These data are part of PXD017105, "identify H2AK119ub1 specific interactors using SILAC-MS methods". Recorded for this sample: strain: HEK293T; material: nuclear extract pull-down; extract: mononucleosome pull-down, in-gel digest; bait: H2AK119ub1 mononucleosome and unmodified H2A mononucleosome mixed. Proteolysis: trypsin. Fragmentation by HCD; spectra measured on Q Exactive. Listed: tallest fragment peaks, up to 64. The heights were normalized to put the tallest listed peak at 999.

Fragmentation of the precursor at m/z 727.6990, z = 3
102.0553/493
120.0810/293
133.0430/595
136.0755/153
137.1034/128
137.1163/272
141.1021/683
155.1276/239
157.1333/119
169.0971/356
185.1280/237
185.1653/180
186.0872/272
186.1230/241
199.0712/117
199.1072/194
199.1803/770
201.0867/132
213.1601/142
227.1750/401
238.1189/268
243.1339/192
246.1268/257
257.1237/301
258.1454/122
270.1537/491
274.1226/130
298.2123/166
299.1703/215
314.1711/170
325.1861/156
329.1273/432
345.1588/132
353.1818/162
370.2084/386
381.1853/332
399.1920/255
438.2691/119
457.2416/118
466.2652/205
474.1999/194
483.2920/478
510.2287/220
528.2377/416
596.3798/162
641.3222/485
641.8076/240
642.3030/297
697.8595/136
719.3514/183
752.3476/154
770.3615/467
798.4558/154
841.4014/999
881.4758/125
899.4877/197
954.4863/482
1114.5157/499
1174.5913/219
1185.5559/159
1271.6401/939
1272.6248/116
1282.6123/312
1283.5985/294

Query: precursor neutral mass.
2180.075 Da; that is (m/z − 1.00728) times 3.

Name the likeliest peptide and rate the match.
* IIANALSSEPAC[Carbamidomethyl]LAEIEEDK[Label:13C(6)15N(2)] (prob. 99%)

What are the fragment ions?
immonium E 102.0553
immonium C(cam) 133.0430
y1-H2O 137.1163
internal PA-CO 141.1021
y1 155.1276
internal IA-CO 157.1333
internal PA 169.0971
internal IA 185.1280
internal AN 186.0872
a2 199.1803
internal AE 201.0867
b2 227.1750
internal EI 243.1339
internal C[Carbamidomethyl]L-CO 246.1268
internal ANA 257.1237
y2 270.1537
internal C[Carbamidomethyl]L 274.1226
b3 298.2123
internal IAN 299.1703
internal LAE 314.1711
internal PAC[Carbamidomethyl] 329.1273
internal AC[Carbamidomethyl]L 345.1588
internal IANA 370.2084
y3-H2O 381.1853
y3 399.1920
b5-NH3 466.2652
internal C[Carbamidomethyl]LAE 474.1999
b5 483.2920
y4-H2O 510.2287
y4 528.2377
b6 596.3798
y5 641.3222
y11++ 641.8076
y6-H2O 752.3476
y6 770.3615
y7 841.4014
b9-H2O 881.4758
b9 899.4877
y8 954.4863
y9 1114.5157
y10 1185.5559
y11 1282.6123

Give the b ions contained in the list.
b2, b3, b5, b6 and b9.

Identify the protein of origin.
DNA-dependent protein kinase catalytic subunit (PRKDC, P78527), residues 3336 to 3355.